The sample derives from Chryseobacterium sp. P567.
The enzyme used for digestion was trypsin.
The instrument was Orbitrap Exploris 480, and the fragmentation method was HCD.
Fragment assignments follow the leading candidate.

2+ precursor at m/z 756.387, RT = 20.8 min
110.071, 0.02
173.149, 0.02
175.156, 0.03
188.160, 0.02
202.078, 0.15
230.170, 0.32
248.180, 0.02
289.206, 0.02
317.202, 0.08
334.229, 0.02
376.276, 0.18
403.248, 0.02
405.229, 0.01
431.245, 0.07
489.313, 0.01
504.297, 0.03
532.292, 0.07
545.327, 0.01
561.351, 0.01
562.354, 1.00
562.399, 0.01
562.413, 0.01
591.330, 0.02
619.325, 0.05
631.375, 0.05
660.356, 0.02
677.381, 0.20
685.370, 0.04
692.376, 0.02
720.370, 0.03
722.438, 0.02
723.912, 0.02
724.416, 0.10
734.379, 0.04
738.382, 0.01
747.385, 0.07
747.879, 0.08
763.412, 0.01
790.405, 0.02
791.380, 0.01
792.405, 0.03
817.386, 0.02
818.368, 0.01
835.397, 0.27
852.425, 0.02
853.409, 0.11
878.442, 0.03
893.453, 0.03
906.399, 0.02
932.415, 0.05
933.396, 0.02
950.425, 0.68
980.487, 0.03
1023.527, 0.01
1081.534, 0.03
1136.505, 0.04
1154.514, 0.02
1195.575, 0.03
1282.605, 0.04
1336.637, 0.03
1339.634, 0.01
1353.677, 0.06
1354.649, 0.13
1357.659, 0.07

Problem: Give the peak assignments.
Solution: y1+ = 376.276; y2+ = 562.354; y3+ = 677.381; y4+ = 792.405; y5+ = 893.453; y6+ = 980.487; y7+ = 1081.534; y8+ = 1195.575; b1+ = 317.202; b2+ = 431.245; b3+ = 532.292; b4+ = 619.325; b5+ = 720.370; b6+ = 835.397; b7+ = 950.425; b8+ = 1136.505; y2-NH3+ = 545.327; y3-NH3+ = 660.356; b6-H2O+ = 817.386; b6-NH3+ = 818.368; b7-H2O+ = 932.415; b7-NH3+ = 933.396; a1+ = 289.206; a2+ = 403.248; a3+ = 504.297; a4+ = 591.330; a5+ = 692.376; prec-H2O++ = 747.385; prec-NH3++ = 747.879; intact tag = 230.170

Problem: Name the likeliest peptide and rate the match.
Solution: (tmt)-SNTSTDN(deam)WK(tmt)
ID confidence: 99%

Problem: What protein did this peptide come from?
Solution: DUF349 domain-containing protein (EG352_19055, A0AAD1DWN7, Chryseobacterium indologenes), residues 447 to 455; it is shared, with other genes numbering 1.